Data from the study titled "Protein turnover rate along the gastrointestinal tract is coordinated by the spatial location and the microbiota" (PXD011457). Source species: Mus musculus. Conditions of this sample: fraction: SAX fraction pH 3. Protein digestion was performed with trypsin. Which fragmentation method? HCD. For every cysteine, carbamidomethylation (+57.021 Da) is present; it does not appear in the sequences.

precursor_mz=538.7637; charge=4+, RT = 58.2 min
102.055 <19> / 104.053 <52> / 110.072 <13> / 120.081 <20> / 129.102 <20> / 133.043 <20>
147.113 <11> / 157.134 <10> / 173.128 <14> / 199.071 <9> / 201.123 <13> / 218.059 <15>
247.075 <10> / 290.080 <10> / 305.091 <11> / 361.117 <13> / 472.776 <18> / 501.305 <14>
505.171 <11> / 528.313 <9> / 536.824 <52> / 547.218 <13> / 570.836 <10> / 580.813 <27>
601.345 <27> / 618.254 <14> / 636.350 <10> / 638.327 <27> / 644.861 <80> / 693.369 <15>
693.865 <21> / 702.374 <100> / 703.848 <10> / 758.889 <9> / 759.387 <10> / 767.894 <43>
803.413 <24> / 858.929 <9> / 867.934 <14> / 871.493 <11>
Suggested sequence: LSGCEAMDSEALVRCLRGK
Assignment confidence: 0.99
Mods: only the fixed ones | Theoretical neutral mass: 2151.0235 Da | Mass error: +1.0 ppm | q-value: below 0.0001 | Neutral mass: 2151.026 Da
Ions assigned:
y1: 147.113
y8(2+): 501.305
y9(2+): 536.824
y10(2+): 601.345
y11(2+): 644.861
y12(2+): 702.374
y13(2+): 767.894
y14(2+): 803.413
y15(2+): 867.934
b2: 201.123
b5: 547.218
b6: 618.254
y1-18: 129.102
y7-17: 871.493
y9-17(2+): 528.313
y11-17(2+): 636.350
y12-18(2+): 693.369
y12-17(2+): 693.865
y13-18(2+): 758.889
y13-17(2+): 759.387
y15-18(2+): 858.929
a2: 173.128
int. GC: 218.059
int. MD: 247.075
int. CE: 290.080
int. SGC: 305.091
int. CEA: 361.117
imm E: 102.055
imm M: 104.053
imm C(cam): 133.043